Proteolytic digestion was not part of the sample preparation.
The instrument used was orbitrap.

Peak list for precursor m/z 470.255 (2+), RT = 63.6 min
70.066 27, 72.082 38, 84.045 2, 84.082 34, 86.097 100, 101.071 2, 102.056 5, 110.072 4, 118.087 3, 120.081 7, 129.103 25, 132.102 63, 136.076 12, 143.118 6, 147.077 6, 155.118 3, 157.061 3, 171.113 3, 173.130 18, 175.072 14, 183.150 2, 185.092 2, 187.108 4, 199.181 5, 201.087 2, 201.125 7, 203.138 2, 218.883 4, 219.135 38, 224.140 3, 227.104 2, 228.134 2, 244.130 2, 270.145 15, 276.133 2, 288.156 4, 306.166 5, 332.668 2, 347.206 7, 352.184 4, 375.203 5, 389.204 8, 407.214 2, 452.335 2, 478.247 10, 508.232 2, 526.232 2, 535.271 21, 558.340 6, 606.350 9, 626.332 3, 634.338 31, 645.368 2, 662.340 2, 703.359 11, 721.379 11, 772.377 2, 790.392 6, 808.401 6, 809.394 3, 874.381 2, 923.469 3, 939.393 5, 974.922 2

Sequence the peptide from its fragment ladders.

The precursor ion at m/z 470.255 carries charge 2+, so its neutral mass is 938.495 Da.

In the y series, reading runs from the C-terminus and begins at water plus a proton (19.018):
y1 132.102: +113.084 = L/I
y2 219.135: +87.033 = S
y3 306.166: +87.031 = S
Last y ion to whole peptide (MH+): 633.34 = an open gap

The b-ion series, read from the N-terminus, with a start of 1.007 (one proton):
b(n) 407.214: +406.207 = an open gap
b(n) 478.247: +71.033 = A
b(n) 535.271: +57.024 = G
b(n) 634.338: +99.067 = V
b(n) 721.379: +87.041 = S
b(n) 808.401: +87.022 = S
Mass difference, last b ion to MH+ minus H2O: 113.09 = L/I

That gives [406.207 Da]AGVSSL; these steps do not settle the rest. L is written for L/I.

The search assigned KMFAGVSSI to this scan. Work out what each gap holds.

KMF weighs 406.204, for the gap of 406.207.
Total: 938.490 Da calculated, 938.495 Da from the precursor.

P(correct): 99%
Assignments: 132.102 = y1; 219.135 = y2; 306.166 = y3; 407.214 = b3; 478.247 = b4; 535.271 = b5; 634.338 = b6; 721.379 = b7; 808.401 = b8; 201.125 = y2-H2O; 288.156 = y3-H2O; 389.204 = b3-H2O; 703.359 = b7-H2O; 352.184 = b7-H2O(2+); 790.392 = b8-H2O; 147.077 = int(SS-CO); 157.061 = int(SS-H2O); 175.072 = int(SS); 187.108 = int(VS); 228.134 = int(AGV); 244.130 = int(GVS); 276.133 = int(FAG); 375.203 = int(FAGV); 72.082 = Imm-V; 84.082 = Imm-K-NH3; 86.097 = Imm-L/I; 120.081 = Imm-F